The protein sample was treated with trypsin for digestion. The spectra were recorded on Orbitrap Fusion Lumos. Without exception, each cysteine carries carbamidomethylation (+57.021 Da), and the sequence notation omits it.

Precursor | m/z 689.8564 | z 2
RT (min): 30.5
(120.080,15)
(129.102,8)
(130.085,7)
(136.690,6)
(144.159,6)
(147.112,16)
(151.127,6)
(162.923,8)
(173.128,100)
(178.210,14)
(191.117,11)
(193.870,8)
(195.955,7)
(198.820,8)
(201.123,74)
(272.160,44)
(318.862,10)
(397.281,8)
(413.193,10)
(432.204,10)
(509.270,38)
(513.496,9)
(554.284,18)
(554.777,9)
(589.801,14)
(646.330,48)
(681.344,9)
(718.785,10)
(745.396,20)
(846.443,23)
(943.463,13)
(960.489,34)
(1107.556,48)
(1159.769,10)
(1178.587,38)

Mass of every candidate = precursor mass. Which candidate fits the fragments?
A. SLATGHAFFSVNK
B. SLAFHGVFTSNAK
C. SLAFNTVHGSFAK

SLAFNTVHGSFAK, candidate C. b and y ions matched: 7 for A, 8 for B and 12 for C.

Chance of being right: 99%
Peak identities: [(120.080, "Imm-F"), (129.102, "y1-H2O+"), (130.085, "y1-NH3+"), (147.112, "y1+"), (173.128, "a2+"), (201.123, "b2+"), (272.160, "b3+"), (509.270, "y5+"), (554.284, "y10++"), (589.801, "y11++"), (646.330, "y6+"), (681.344, "precursor-NH3++"), (745.396, "y7+"), (846.443, "y8+"), (943.463, "y9-NH3+"), (960.489, "y9+"), (1107.556, "y10+"), (1178.587, "y11+")]